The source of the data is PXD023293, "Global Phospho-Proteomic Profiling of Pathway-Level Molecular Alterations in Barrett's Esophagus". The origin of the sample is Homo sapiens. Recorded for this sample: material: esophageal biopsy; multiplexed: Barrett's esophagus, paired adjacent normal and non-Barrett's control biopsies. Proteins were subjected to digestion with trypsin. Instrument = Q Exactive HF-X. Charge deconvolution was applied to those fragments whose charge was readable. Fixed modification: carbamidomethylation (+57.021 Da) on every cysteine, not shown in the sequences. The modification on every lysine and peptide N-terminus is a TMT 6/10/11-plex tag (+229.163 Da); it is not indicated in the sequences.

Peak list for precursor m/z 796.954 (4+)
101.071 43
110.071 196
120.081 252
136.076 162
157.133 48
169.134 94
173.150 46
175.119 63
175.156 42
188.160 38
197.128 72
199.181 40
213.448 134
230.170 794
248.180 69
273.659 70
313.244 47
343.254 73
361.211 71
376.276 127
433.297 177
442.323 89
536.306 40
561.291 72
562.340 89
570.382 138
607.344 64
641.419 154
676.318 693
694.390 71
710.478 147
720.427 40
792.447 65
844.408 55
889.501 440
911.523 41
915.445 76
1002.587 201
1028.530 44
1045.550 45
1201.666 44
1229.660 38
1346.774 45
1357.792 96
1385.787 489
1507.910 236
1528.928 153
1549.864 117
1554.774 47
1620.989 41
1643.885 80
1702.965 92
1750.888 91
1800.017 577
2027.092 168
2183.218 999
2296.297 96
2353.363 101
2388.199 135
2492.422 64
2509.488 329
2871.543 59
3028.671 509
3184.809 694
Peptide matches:
1) MAEDPAALKPPKMDIPVMEGK | high
Mods: only the fixed ones | Molecular formula: C131[13C]16H246N28[15N]4O38S3 | Intensity explained: 64% | Protein: Putative monooxygenase p33MONOX (KIAA1191, Q96A73) | Residues: 263-283 | Species: Homo sapiens | Measured neutral mass: 3183.787 Da | Residues the ladder does not order: A2-E3, P5-A6, P11-D14
Identified fragments:
  376.28 y1
  433.30 y2
  562.34 y3
  792.45 y5
  889.50 y6
  1002.59 y7
  1702.97 y11
  1800.02 y12
  2509.49 y17
  361.21 b1
  561.29 b3
  676.32 b4
  844.41 b6
  915.45 b7
  1028.53 b8
  1385.79 b9
  2183.22 b14
  2296.30 b15
  2492.42 b17
  1357.79 a9
  3184.81 precursor
  169.13 PV-CO internal
  197.13 PV internal
  710.48 PAALK internal
  911.52 PPKMDI internal
  230.17 intact tag